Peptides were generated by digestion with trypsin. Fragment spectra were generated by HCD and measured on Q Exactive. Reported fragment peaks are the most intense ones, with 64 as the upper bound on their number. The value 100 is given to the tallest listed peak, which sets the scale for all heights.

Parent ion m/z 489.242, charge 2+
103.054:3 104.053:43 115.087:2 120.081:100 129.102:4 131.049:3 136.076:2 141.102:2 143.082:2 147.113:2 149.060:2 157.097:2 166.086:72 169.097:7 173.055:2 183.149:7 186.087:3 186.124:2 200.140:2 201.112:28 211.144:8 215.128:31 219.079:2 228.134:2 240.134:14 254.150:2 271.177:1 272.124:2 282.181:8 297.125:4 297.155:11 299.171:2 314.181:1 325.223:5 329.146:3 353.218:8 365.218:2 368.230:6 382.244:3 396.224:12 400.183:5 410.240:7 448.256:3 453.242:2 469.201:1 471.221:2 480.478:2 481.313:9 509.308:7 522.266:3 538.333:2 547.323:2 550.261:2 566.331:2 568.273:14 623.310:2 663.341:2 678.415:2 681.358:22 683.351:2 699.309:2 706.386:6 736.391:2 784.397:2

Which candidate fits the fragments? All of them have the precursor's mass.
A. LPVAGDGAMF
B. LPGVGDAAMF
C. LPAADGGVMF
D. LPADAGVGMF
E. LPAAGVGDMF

Best fit: E

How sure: firm, 99%
Ions assigned: 104.05 is Imm-M, 115.09 is int(AA-CO), 120.08 is Imm-F, 129.10 is int(GV-CO), 141.10 is int(PA-CO), 143.08 is int(AA), 157.10 is int(GV), 166.09 is y1+, 169.10 is int(PA), 173.06 is int(GD), 183.15 is a2+, 211.14 is b2+, 228.13 is int(AGV), 240.13 is int(PAA), 272.12 is int(VGD), 282.18 is b3+, 297.13 is y2+, 297.16 is int(PAAG), 299.17 is int(AAGV), 325.22 is a4+, 329.15 is int(GVGD), 353.22 is b4+, 382.24 is a5+, 396.22 is int(PAAGV), 410.24 is b5+, 453.24 is int(PAAGVG), 481.31 is a6+, 509.31 is b6+, 538.33 is a7+, 566.33 is b7+, 663.34 is b8-H2O+, 681.36 is b8+